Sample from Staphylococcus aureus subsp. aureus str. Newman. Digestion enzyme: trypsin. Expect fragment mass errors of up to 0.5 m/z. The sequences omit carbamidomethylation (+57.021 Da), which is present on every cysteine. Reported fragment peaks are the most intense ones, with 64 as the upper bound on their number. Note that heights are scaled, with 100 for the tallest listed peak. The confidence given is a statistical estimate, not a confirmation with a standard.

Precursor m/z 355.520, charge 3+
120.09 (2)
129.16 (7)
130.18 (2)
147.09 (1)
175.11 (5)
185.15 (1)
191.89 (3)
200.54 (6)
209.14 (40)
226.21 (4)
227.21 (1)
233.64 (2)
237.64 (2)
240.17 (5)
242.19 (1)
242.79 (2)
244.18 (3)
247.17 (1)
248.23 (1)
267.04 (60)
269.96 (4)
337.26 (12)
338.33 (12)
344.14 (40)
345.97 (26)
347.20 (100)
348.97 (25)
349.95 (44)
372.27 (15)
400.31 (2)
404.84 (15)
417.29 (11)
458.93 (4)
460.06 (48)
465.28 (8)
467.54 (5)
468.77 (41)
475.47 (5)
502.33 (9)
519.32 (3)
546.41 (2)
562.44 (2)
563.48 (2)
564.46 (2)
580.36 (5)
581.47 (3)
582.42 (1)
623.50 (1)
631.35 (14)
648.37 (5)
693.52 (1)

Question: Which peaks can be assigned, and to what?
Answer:
- 175.11: y1 +R
- 417.29: y3 +NK
- 209.14: y3^2
- 546.41: y4 +E
- 347.20: y5^2 +F
- 404.84: y6^2 +D
- 468.77: y7^2 +Q
- 129.16: b2^2 +KQ
- 372.27: b3 +D
- 519.32: b4 +F
- 648.37: b5 +E
- 400.31: y3-NH3
- 338.33: y5-H2O^2
- 240.17: b2-NH3
- 502.33: b4-NH3
- 631.35: b5-NH3
- 344.14: a3
- 349.95: precursor-H2O^3

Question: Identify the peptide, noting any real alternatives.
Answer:
#1 KQDFENKR, probability 99%